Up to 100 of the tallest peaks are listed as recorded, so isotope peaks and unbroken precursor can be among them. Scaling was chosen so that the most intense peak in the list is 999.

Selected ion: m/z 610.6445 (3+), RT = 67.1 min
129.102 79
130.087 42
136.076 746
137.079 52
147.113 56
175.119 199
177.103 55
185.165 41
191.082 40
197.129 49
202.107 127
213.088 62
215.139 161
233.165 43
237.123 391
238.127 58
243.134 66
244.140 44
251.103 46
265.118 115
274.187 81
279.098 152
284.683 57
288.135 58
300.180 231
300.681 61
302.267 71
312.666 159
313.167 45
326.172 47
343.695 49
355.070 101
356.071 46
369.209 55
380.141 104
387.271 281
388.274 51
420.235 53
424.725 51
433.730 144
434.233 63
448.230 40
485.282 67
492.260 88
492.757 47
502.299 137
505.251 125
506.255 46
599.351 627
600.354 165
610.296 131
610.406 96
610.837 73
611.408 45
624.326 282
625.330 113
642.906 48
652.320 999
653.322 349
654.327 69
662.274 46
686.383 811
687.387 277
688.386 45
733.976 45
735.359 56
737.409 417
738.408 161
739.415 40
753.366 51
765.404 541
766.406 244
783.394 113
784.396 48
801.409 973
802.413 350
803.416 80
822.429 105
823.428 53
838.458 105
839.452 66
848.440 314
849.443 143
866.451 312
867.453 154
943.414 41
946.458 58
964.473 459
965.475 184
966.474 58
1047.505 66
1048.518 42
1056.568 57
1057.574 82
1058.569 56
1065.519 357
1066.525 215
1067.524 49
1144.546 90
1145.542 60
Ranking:
1) SRGFGFITYDSPDIVR | 99%
Elemental formula: C83H124N22O25
Mass error: +0.5 ppm
Intensity explained: 83%
Protein match: RNA-binding protein, putative (Esi_0208_0011, D7FQT7)
Precursor neutral mass: 1828.912 Da
Residues whose order the peaks leave open: S1-F4
Peak assignments:
136.08  imm Y
137.08  imm Y isotope
175.12  y1
197.13  int IT-H2O
213.09  int PD
215.14  int IT
237.12  int TY-CO
238.13  int TY-CO isotope
251.10  int YD-CO
265.12  int TY
274.19  y2
279.10  int YD
300.18  y5²⁺
300.68  y5²⁺ isotope
326.17  int PDI
343.70  y6²⁺
387.27  y3
388.27  y3 isotope
420.24  a4
424.73  b8-H2O²⁺
433.73  b8²⁺
434.23  b8²⁺ isotope
448.23  b4
502.30  y4
505.25  b5
506.26  b5 isotope
599.35  y5
600.35  y5 isotope
624.33  a6
625.33  a6 isotope
652.32  b6
653.32  b6 isotope
654.33  b6 2nd isotope
686.38  y6
687.39  y6 isotope
688.39  y6 2nd isotope
737.41  a7
738.41  a7 isotope
739.42  a7 2nd isotope
765.40  b7
766.41  b7 isotope
783.39  y7-H2O
784.40  y7-H2O isotope
801.41  y7
802.41  y7 isotope
803.42  y7 2nd isotope
838.46  a8
848.44  b8-H2O
849.44  b8-H2O isotope
866.45  b8
867.45  b8 isotope
946.46  y8-H2O
964.47  y8
965.48  y8 isotope
966.47  y8 2nd isotope
1047.51  y9-H2O
1065.52  y9
1066.53  y9 isotope
1067.52  y9 2nd isotope
1144.55  b10
1145.54  b10 isotope

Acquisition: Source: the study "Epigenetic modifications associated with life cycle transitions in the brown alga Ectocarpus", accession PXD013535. This sample is of Ectocarpus siliculosus origin. Sample conditions: strain: Ec32; material: histones from isolated nuclei; extract: acid-extracted histones, SDS-PAGE gel band, protease digest. Protein digestion was performed with trypsin. Tandem mass spectra were obtained on Q Exactive HF-X by means of HCD fragmentation.